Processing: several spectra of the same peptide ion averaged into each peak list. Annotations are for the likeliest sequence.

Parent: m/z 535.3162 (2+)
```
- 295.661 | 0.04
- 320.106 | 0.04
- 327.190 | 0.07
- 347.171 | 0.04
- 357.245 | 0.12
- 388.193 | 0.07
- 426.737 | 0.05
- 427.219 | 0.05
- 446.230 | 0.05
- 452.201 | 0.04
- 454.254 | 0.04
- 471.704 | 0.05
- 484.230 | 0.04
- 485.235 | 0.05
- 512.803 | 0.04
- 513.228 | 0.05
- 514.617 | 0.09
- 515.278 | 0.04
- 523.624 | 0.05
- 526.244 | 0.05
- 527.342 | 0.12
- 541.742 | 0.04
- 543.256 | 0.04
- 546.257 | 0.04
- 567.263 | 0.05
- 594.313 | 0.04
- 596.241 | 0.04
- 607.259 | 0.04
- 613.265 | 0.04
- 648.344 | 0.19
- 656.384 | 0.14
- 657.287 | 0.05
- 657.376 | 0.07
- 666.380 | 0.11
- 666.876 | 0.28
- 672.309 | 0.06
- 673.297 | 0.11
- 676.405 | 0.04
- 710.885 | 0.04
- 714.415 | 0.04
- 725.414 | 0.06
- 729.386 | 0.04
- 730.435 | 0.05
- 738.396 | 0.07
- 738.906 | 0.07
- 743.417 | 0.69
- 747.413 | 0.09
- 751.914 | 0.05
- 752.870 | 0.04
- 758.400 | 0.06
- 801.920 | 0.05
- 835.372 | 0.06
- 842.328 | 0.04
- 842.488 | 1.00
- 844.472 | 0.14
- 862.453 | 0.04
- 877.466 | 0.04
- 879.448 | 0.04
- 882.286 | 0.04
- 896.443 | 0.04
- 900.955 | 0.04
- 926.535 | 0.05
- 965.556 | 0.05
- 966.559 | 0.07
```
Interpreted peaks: b3+ (327.19), y3+ (357.25), a5+ (515.28), b5-NH3+ (526.24), y5+ (527.34), b5+ (543.26), y6+ (656.38), y6+ isotope (657.38), y7-H2O+ (725.41), y7+ (743.42), y8+ (842.49)
Match: NLVSEGLPIK
Confidence in the match: 99%
Not ruled out: nothing close
Mods: none
Intensity explained: 43%
Stretches of unproven order: N1-L2, G6-L7, P8-K10

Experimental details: Sample source (organism): Zea mays. Fragmentation used: CID.